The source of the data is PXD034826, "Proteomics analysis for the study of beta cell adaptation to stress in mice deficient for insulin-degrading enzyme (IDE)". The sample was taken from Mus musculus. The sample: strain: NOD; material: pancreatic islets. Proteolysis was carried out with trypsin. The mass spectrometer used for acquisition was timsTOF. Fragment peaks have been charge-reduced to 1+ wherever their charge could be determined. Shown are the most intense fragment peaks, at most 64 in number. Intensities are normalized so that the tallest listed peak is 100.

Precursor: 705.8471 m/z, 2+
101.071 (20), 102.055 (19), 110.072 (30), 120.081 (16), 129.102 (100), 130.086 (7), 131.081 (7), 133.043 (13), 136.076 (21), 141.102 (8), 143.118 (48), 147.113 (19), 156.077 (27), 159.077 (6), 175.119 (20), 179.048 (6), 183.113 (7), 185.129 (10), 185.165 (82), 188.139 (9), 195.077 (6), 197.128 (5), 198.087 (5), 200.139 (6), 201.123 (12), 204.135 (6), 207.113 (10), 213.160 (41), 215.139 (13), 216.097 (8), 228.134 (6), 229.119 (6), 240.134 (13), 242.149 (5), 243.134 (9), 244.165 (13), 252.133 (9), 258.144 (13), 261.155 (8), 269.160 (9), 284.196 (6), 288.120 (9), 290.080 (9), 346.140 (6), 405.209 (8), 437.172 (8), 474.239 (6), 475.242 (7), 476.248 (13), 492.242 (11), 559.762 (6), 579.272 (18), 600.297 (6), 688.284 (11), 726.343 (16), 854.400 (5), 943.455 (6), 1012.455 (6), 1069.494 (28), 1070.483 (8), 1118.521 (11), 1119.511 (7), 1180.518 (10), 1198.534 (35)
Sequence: VLEGGTQFSSGSNK
Estimated confidence: very strong
Close rivals: none close
Modified residues: none | Molecular formula: C59H95N17O23 | Calculated monoisotopic mass: 1409.6787 Da | Mass error: +0.7 ppm | Explained intensity: 49% | Bonds covered: 9 of 13 | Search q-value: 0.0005 | Measured neutral mass: 1409.680 Da
Ion assignments:
101.071 20 Q immonium
102.055 19 E immonium
110.072 30 unassigned
120.081 16 F immonium
129.102 100 y1-H2O
130.086 7 y1-NH3
131.081 7 unassigned
133.043 13 unassigned
136.076 21 unassigned
141.102 8 unassigned
143.118 48 unassigned
147.113 19 y1
156.077 27 unassigned
159.077 6 unassigned
175.119 20 unassigned
179.048 6 unassigned
183.113 7 unassigned
185.129 10 unassigned
185.165 82 a2
188.139 9 unassigned
195.077 6 unassigned
197.128 5 unassigned
198.087 5 int GGT-H2O
200.139 6 unassigned
201.123 12 unassigned
204.135 6 unassigned
207.113 10 unassigned
213.160 41 b2
215.139 13 unassigned
216.097 8 int GGT
228.134 6 unassigned
229.119 6 unassigned
240.134 13 unassigned
242.149 5 unassigned
243.134 9 unassigned
244.165 13 unassigned
252.133 9 unassigned
258.144 13 unassigned
261.155 8 y2
269.160 9 unassigned
284.196 6 unassigned
288.120 9 unassigned
290.080 9 unassigned
346.140 6 unassigned
405.209 8 y4
437.172 8 unassigned
474.239 6 unassigned
475.242 7 unassigned
476.248 13 unassigned
492.242 11 y5
559.762 6 unassigned
579.272 18 y6
600.297 6 unassigned
688.284 11 unassigned
726.343 16 y7
854.400 5 y8
943.455 6 unassigned
1012.455 6 unassigned
1069.494 28 y11
1070.483 8 unassigned
1118.521 11 unassigned
1119.511 7 unassigned
1180.518 10 y12-H2O
1198.534 35 y12